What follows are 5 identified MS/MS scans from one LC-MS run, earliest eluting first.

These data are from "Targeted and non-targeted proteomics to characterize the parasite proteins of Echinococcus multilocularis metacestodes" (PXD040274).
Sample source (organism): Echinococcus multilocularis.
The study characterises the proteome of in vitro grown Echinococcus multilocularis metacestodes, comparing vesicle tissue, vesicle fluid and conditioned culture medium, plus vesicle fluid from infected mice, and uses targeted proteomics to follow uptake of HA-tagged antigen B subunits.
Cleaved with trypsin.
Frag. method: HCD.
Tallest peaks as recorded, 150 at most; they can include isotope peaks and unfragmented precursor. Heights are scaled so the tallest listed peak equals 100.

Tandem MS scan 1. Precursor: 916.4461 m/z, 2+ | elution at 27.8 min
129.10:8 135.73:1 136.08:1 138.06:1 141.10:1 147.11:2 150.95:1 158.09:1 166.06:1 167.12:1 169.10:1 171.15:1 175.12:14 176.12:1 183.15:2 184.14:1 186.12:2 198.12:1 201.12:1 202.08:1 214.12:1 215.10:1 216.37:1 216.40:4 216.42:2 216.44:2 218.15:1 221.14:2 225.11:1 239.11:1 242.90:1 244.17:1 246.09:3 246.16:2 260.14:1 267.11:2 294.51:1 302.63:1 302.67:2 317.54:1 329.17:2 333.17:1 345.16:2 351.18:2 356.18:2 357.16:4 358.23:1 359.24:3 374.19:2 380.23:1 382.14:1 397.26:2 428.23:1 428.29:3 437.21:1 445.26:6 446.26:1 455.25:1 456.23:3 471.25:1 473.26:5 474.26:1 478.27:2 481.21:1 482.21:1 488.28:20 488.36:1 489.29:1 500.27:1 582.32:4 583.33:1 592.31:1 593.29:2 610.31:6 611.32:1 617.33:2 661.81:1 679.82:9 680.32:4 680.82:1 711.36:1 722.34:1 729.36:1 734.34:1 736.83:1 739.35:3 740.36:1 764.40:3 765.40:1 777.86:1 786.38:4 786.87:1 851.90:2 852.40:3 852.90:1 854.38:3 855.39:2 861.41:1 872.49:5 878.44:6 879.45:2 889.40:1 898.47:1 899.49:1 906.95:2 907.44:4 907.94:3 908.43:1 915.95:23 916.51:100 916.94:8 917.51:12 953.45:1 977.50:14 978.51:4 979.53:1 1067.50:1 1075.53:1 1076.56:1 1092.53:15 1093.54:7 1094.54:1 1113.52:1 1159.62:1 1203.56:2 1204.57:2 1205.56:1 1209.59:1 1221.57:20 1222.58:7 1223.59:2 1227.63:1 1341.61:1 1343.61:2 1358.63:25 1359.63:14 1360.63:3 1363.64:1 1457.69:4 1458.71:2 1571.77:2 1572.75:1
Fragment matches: 175.12 y1 +R; 246.16 y2 +A; 359.24 y3 +L; 488.28 y4 +E; 617.33 y5 +E; 764.40 y6 +F; 878.44 y7 +N; 977.50 y8 +V; 1092.53 y9 +D; 1221.57 y10 +E; 1358.63 y11 +H; 679.82 y11++; 1457.69 y12 +V; 729.36 y12++; 1571.77 y13 +N; 786.38 y13++; 851.90 y14++ +M; 260.14 b2 +KM; 374.19 b3 +N; 473.26 b4 +V; 610.31 b5 +H; 739.35 b6 +E; 854.38 b7 +D; 953.45 b8 +V; 1067.50 b9 +N; 1343.61 b11 +FE; 736.83 b12++ +E; 158.09 y1-NH3; 471.25 y4-NH3; 861.41 y7-NH3; 1203.56 y10-H2O; 1341.61 y11-NH3; 777.86 y13-NH3++; 356.18 b3-H2O; 357.16 b3-NH3; 455.25 b4-H2O; 456.23 b4-NH3; 592.31 b5-H2O; 593.29 b5-NH3; 722.34 b6-NH3; 445.26 a4; 582.32 a5; 711.36 a6; 906.95 precursor-H2O++; 907.44 precursor-NH3++; 915.95 precursor++; 186.12 int(NV-CO); 214.12 int(NV); 215.10 int(DV); 239.11 int(HE-CO); 246.09 int(MN); 267.11 int(HE); 345.16 int(MNV); 351.18 int(NVH); 382.14 int(HED); 176.12 y1 isotope; 446.26 a4 isotope; 474.26 b4 isotope; 489.29 y4 isotope; 611.32 b5 isotope; 680.32 y11++ isotope; 680.82 y11++ 2nd isotope; 740.36 b6 isotope; 765.40 y6 isotope; 786.87 y13++ isotope; 852.40 y14++ isotope; 852.90 y14++ 2nd isotope; 855.39 b7 isotope; 879.45 y7 isotope; 907.94 precursor-NH3++ isotope; 908.43 precursor-NH3++ 2nd isotope; 978.51 y8 isotope; 1093.54 y9 isotope; 1094.54 y9 2nd isotope; 1204.57 y10-H2O isotope; 1222.58 y10 isotope; 1223.59 y10 2nd isotope; 1359.63 y11 isotope; 1360.63 y11 2nd isotope
Candidate: KMNVHEDVNFEELAR at M+1 - 99%
Calculated mass: 1829.8730 Da
Intensity explained: 61%
Observed mass: 1830.878 Da (M+1 peak)

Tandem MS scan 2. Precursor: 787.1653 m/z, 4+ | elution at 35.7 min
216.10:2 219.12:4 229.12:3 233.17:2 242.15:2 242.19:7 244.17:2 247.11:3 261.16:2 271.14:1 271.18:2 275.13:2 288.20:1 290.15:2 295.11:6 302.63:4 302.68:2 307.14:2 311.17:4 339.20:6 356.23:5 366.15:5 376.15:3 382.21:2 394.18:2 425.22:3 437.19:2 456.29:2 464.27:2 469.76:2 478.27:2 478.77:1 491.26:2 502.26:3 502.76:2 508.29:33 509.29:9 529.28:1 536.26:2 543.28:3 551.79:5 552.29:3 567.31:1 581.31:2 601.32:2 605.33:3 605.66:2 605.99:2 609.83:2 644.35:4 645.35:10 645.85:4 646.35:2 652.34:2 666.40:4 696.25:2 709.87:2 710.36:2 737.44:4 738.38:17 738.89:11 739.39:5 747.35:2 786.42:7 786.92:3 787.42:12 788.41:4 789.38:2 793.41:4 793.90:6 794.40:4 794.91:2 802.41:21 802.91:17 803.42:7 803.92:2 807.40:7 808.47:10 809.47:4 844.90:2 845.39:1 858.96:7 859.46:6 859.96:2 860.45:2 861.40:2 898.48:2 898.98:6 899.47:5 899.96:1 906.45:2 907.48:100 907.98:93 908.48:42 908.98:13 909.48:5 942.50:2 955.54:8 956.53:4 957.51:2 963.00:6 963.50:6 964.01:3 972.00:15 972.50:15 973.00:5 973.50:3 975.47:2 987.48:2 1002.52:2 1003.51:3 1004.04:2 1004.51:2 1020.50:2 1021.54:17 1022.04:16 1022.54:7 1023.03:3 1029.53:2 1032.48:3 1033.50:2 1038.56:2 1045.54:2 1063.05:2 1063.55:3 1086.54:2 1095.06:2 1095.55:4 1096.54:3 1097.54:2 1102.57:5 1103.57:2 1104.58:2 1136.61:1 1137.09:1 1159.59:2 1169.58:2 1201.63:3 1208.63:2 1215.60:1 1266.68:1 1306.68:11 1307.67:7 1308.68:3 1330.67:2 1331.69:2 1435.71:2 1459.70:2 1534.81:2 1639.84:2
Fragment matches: 288.20 y2 +LR; 508.29 y4 +GY; 807.40 y7 +PSD; 609.83 y11++; 645.35 y12++ +A; 709.87 y13++ +E; 738.38 y14++ +G; 802.41 y15++ +Q; 858.96 y16++ +I; 907.48 y17++ +P; 605.33 y17+++; 972.00 y18++ +E; 1021.54 y19++ +V; 1095.06 y20++ +M(ox); 242.19 b2 +LK; 356.23 b3 +N; 666.40 b6 +PNV; 737.44 b7 +A; 808.47 b8 +A; 955.54 b9 +F; 478.27 b9++; 1102.57 b10 +M(ox); 551.79 b10++; 1201.63 b11 +V; 601.32 b11++; 1330.67 b12 +E; 898.48 b26+++; 271.18 y2-NH3; 491.26 y4-NH3; 789.38 y7-H2O; 1045.54 y9-NH3; 793.41 y15-H2O++; 793.90 y15-NH3++; 898.98 y17-NH3++; 963.00 y18-H2O++; 1063.05 y20-CH4SO++; 1086.54 y20-NH3++; 1159.59 y21-H2O++; 339.20 b3-NH3; 469.76 b9-NH3++; 543.28 b10-NH3++; 1208.63 b23-H2O++; 219.12 int(M(ox)V-CO); 229.12 int(VE); 242.15 int(IQ); 247.11 int(M(ox)V); 290.15 int(AAF); 295.11 int(FM(ox)); 311.17 int(PNV); 366.15 int(AFM(ox)); 376.15 int(M(ox)VE); 382.21 int(PNVA); 394.18 int(FM(ox)V); 425.22 int(NPNV); 437.19 int(AAFM(ox)); 478.77 b9++ isotope; 509.29 y4 isotope; 552.29 b10++ isotope; 605.66 y17+++ isotope; 605.99 y17+++ 2nd isotope; 645.85 y12++ isotope; 738.89 y14++ isotope; 739.39 y14++ 2nd isotope; 794.40 y15-NH3++ isotope; 802.91 y15++ isotope; 803.42 y15++ 2nd isotope; 803.92 y15++ 3rd isotope; 809.47 b8 isotope; 859.46 y16++ isotope; 859.96 y16++ 2nd isotope; 899.47 y17-NH3++ isotope; 907.98 y17++ isotope; 908.48 y17++ 2nd isotope; 908.98 y17++ 3rd isotope; 956.53 b9 isotope; 963.50 y18-H2O++ isotope; 964.01 y18-H2O++ 2nd isotope; 972.50 y18++ isotope; 973.00 y18++ 2nd isotope; 973.50 y18++ 3rd isotope; 1022.04 y19++ isotope; 1022.54 y19++ 2nd isotope; 1023.03 y19++ 3rd isotope; 1063.55 y20-CH4SO++ isotope; 1095.55 y20++ isotope; 1103.57 b10 isotope; 1104.58 b10 2nd isotope; 1331.69 b12 isotope
Candidate: LKNPNVAAFM(ox)VEPIQGEAGVRVPSDGYLR at M+2 - 99%
Calculated mass: 3142.6234 Da
Intensity explained: 81%
Observed mass: 3144.632 Da (M+2 peak)

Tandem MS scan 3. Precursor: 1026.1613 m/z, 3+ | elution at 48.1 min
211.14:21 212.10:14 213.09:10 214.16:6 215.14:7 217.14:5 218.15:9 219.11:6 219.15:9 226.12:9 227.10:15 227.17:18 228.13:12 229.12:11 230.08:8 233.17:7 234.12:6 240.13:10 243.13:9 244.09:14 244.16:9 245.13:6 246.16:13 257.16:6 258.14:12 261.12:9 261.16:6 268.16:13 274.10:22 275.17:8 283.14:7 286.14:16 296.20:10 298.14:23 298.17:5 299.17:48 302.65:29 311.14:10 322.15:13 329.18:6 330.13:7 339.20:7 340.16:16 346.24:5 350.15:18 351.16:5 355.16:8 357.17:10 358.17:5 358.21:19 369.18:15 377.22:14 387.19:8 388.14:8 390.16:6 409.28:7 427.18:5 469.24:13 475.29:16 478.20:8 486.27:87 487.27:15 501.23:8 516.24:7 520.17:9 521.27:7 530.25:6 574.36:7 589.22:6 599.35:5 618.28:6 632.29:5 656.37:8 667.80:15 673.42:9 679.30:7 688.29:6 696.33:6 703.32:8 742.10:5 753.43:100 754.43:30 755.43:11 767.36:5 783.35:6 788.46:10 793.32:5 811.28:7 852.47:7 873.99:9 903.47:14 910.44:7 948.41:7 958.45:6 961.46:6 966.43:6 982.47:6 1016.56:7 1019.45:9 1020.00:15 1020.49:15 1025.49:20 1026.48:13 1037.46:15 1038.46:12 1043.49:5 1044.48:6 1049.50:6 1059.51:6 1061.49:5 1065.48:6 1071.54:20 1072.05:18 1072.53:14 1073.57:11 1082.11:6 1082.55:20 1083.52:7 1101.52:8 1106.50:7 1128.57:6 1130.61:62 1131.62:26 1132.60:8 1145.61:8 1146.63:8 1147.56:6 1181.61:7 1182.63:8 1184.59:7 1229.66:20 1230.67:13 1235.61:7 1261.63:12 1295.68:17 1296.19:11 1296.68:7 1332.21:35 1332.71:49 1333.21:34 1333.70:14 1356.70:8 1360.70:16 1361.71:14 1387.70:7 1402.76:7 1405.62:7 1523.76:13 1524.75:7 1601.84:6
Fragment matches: 218.15 y2 +AK; 346.24 y3 +K; 475.29 y4 +E; 574.36 y5 +V; 673.42 y6 +V; 788.46 y7 +D; 903.47 y8 +D; 1016.56 y9 +I; 1073.57 y10 +G; 1130.61 y11 +G; 1229.66 y12 +V; 1360.70 y13 +M; 1523.76 y14 +Y; 1020.00 y19++; 1101.52 y20++ +Y; 227.17 b2 +IL; 1037.46 b9; 1405.62 b13; 296.20 b3-H2O; 1019.45 b9-H2O; 1038.46 b9 isotope; 1131.62 y11 isotope; 1230.67 y12 isotope; 1361.71 y13 isotope
Candidate: ILSGEMDQYPEAAFYMVGGIDDVVEKAK at M+1 - 99%
Calculated mass: 3074.4617 Da
Intensity explained: 19%
Observed mass: 3075.462 Da (M+1 peak)

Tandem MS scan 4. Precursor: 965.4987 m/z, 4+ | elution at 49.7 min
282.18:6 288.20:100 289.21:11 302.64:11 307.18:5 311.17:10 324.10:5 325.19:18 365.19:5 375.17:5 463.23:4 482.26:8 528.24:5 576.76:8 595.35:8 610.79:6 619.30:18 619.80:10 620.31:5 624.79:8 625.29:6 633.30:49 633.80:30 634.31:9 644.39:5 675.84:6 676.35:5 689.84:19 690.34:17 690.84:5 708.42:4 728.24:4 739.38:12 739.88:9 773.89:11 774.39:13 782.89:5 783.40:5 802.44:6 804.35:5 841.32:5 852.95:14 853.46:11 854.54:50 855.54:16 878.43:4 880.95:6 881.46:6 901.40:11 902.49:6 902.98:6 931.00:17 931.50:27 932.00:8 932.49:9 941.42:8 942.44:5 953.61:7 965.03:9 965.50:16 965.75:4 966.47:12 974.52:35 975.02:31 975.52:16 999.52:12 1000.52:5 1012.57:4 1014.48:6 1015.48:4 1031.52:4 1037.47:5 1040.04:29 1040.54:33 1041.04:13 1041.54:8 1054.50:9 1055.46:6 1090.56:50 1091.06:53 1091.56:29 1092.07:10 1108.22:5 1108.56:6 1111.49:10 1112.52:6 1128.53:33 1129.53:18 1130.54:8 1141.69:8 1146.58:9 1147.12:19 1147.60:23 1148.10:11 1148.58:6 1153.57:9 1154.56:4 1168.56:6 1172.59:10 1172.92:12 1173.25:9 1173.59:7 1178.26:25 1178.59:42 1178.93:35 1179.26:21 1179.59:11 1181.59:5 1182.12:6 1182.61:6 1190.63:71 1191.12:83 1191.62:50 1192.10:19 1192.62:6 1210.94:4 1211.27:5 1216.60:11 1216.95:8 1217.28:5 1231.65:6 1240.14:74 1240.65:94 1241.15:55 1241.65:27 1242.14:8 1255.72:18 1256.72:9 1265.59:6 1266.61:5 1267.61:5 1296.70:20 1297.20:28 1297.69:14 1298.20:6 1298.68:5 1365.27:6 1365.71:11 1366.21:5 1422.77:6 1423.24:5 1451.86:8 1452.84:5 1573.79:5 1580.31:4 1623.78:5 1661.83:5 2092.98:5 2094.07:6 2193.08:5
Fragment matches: 288.20 y2 +LR; 999.52 y9; 1146.58 y10 +F; 802.44 y14++; 852.95 y15++ +T; 902.49 y16++ +V; 931.00 y17++ +G; 974.52 y18++ +S; 1040.04 y19++ +M; 1090.56 y20++ +T; 1190.63 y22++ +SL; 1240.14 y23++ +V; 1296.70 y24++ +L; 1178.26 y32+++; 325.19 b3 +LPN; 901.40 b8; 1128.53 b10 +LN; 1265.59 b11 +H; 633.30 b11++; 689.84 b12++ +L; 739.38 b13++ +V; 782.89 b14++ +S; 1031.52 y19-NH3++; 307.18 b3-H2O; 624.79 b11-NH3++; 773.89 b14-H2O++; 774.39 b14-NH3++; 880.95 b16-H2O++; 365.19 int(LNH); 375.17 int(PNY); 289.21 y2 isotope; 625.29 b11-NH3++ isotope; 633.80 b11++ isotope; 634.31 b11++ 2nd isotope; 690.34 b12++ isotope; 690.84 b12++ 2nd isotope; 739.88 b13++ isotope; 783.40 b14++ isotope; 853.46 y15++ isotope; 881.46 b16-H2O++ isotope; 931.50 y17++ isotope; 932.00 y17++ 2nd isotope; 975.02 y18++ isotope; 975.52 y18++ 2nd isotope; 1000.52 y9 isotope; 1040.54 y19++ isotope; 1041.04 y19++ 2nd isotope; 1041.54 y19++ 3rd isotope; 1091.06 y20++ isotope; 1091.56 y20++ 2nd isotope; 1092.07 y20++ 3rd isotope; 1129.53 b10 isotope; 1130.54 b10 2nd isotope; 1178.59 y32+++ isotope; 1178.93 y32+++ 2nd isotope; 1179.26 y32+++ 3rd isotope; 1191.12 y22++ isotope; 1191.62 y22++ 2nd isotope; 1240.65 y23++ isotope; 1241.15 y23++ 2nd isotope; 1241.65 y23++ 3rd isotope; 1297.20 y24++ isotope; 1297.69 y24++ 2nd isotope; 1298.20 y24++ 3rd isotope
Candidate: LPNPNYSDLNHLVSLTMSGVTTSLRFPGQLNSDLR at M+2 - 98%
Calculated mass: 3855.9578 Da
Intensity explained: 68%
Observed mass: 3857.966 Da (M+2 peak)

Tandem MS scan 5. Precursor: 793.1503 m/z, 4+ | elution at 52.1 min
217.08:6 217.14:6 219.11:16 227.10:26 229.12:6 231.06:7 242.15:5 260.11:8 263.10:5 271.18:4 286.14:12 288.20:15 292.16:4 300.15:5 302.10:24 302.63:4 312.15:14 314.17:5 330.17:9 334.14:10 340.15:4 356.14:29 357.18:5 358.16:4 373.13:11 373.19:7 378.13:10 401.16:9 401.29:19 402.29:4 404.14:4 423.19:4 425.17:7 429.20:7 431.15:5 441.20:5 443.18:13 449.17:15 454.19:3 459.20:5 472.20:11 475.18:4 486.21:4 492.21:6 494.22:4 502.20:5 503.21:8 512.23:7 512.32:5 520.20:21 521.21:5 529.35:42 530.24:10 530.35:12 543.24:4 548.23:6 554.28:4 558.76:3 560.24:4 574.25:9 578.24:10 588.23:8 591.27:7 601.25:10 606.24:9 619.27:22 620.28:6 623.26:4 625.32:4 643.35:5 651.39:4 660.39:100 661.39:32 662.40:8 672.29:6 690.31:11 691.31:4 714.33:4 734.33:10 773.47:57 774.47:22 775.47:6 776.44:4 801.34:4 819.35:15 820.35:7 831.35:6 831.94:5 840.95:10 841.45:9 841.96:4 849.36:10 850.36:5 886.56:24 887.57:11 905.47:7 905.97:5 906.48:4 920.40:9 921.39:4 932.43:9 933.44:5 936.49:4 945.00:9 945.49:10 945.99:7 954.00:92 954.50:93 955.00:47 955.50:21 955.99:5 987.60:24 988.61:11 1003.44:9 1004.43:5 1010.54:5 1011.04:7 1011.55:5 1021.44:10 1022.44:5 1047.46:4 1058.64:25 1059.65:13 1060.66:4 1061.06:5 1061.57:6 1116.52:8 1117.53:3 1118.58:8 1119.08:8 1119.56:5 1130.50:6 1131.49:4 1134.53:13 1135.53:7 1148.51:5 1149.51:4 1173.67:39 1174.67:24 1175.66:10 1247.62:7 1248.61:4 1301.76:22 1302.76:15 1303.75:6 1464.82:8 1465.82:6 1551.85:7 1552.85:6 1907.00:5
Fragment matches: 288.20 y2 +LR; 401.29 y3 +L; 529.35 y4 +Q; 660.39 y5 +M; 773.47 y6 +I; 886.56 y7 +L; 987.60 y8 +T; 1058.64 y9 +A; 1173.67 y10 +D; 1301.76 y11 +K; 651.39 y11++; 1464.82 y12 +Y; 1551.85 y13 +S; 840.95 y14++ +E; 905.47 y15++ +E; 1907.00 y16 +P; 954.00 y16++; 1010.54 y17++ +L; 1061.06 y18++ +T; 1118.58 y19++ +D; 219.11 b2 +AF; 334.14 b3 +D; 449.17 b4 +D; 520.20 b5 +A; 619.27 b6 +V; 690.31 b7 +A; 819.35 b8 +E; 932.43 b9 +L; 1047.46 b10 +D; 1148.51 b11 +T; 271.18 y2-NH3; 512.32 y4-NH3; 831.94 y14-H2O++; 945.00 y16-H2O++; 431.15 b4-H2O; 801.34 b8-H2O; 1130.50 b11-H2O; 492.21 a5; 591.27 a6; 217.08 int(DT); 227.10 int(PE); 229.12 int(LD); 231.06 int(DD); 242.15 int(QL); 260.11 int(MQ); 263.10 int(FD); 286.14 int(DAV); 292.16 int(YK); 300.15 int(VAE); 302.10 int(DDA); 312.15 int(LDT-H2O); 314.17 int(AEL); 330.17 int(LDT); 340.15 int(ELD-H2O); 356.14 int(PEE); 357.18 int(DAVA); 358.16 int(ELD); 378.13 int(FDD); 429.20 int(AELD); 443.18 int(PEES); 494.22 int(SYKD); 606.24 int(PEESY); 734.33 int(PEESYK); 402.29 y3 isotope; 521.21 b5 isotope; 530.35 y4 isotope; 620.28 b6 isotope; 661.39 y5 isotope; 662.40 y5 2nd isotope; 691.31 b7 isotope; 774.47 y6 isotope; 775.47 y6 2nd isotope; 820.35 b8 isotope; 841.45 y14++ isotope; 841.96 y14++ 2nd isotope; 887.57 y7 isotope; 905.97 y15++ isotope; 906.48 y15++ 2nd isotope; 933.44 b9 isotope; 945.49 y16-H2O++ isotope; 945.99 y16-H2O++ 2nd isotope; 954.50 y16++ isotope; 955.00 y16++ 2nd isotope; 955.50 y16++ 3rd isotope; 988.61 y8 isotope; 1011.04 y17++ isotope; 1011.55 y17++ 2nd isotope; 1059.65 y9 isotope; 1061.57 y18++ isotope; 1119.08 y19++ isotope; 1149.51 b11 isotope; 1174.67 y10 isotope; 1175.66 y10 2nd isotope; 1302.76 y11 isotope; 1303.75 y11 2nd isotope; 1465.82 y12 isotope; 1552.85 y13 isotope
Candidate: AFDDAVAELDTLPEESYKDATLIMQLLR at M+2 - 99%
Calculated mass: 3166.5744 Da
Intensity explained: 81%
Observed mass: 3168.572 Da (M+2 peak)